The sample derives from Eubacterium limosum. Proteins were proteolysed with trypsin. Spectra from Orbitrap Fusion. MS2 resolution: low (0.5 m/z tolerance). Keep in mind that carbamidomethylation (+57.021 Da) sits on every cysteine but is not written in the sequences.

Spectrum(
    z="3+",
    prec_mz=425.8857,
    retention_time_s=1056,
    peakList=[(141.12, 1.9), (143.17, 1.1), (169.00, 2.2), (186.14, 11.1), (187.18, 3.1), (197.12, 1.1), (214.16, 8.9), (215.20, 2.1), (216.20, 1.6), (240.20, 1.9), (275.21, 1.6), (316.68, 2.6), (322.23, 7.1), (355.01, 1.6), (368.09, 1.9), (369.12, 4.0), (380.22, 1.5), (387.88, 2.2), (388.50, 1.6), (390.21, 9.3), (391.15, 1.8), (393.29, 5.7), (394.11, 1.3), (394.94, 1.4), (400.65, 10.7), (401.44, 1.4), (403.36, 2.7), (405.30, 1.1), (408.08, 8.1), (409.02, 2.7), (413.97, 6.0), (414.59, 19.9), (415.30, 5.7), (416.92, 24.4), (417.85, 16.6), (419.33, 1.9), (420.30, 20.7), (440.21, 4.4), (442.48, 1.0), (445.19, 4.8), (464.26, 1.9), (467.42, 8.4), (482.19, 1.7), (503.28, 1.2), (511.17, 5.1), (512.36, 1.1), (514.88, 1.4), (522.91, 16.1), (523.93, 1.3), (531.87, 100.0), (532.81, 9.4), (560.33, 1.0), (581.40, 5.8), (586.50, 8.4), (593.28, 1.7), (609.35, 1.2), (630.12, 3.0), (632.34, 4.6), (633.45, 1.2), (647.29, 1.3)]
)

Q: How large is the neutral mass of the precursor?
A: It is 1274.635 Da, since (m/z − 1.00728) × 3 gives that value.

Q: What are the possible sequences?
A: NVEVSDEEVKK, probability 99%

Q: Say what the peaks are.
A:
- y5, 632.34
- y5²⁺, 316.68
- y8²⁺, 467.42
- y9²⁺, 531.87
- y10²⁺, 581.40
- b2, 214.16
- y9-H2O²⁺, 522.91
- a2, 186.14
- parent-H2O³⁺, 420.30
- y5+i, 633.45

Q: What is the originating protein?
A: Foldase (B2M23_20315, A0AAC9W4V7), residues 91 to 101.

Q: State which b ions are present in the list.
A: b2.

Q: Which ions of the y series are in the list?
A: y5, y8, y9 and y10.